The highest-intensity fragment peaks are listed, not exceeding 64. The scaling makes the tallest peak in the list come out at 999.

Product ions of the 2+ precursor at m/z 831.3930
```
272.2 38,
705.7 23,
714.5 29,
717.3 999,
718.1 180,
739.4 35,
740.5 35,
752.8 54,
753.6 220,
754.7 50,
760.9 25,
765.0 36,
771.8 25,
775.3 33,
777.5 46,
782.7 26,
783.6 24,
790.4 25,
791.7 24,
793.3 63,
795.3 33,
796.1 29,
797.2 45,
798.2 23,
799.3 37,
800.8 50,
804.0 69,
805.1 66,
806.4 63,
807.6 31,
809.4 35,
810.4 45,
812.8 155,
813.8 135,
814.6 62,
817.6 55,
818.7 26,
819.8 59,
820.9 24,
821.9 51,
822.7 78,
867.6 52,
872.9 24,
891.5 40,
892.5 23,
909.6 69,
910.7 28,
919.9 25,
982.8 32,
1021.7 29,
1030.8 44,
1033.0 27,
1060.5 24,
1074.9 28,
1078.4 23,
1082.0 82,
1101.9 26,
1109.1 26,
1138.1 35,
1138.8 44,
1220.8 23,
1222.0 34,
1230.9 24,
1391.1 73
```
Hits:
1) SATGDEAYNPN(+0.98)GLVPR [75%]
Precursor neutral mass: 1660.771 Da
Ions assigned:
272.2,y2
753.6,y7
754.7,y7 iso1
777.5,b8-H2O
867.6,y8
891.5,b9-H2O
909.6,b9
910.7,b9 iso1
1030.8,y9

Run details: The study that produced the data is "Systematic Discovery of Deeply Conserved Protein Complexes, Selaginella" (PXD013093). Species of origin: Selaginella moellendorffii. Experimental condition: run type: fraction series; material: green tissue; extract: native protein extract, size exclusion chromatography; fraction: SEC fraction 12. The proteins underwent trypsin digestion. Acquired on Orbitrap Fusion Lumos. Fragment m/z values are accurate only to about 0.5.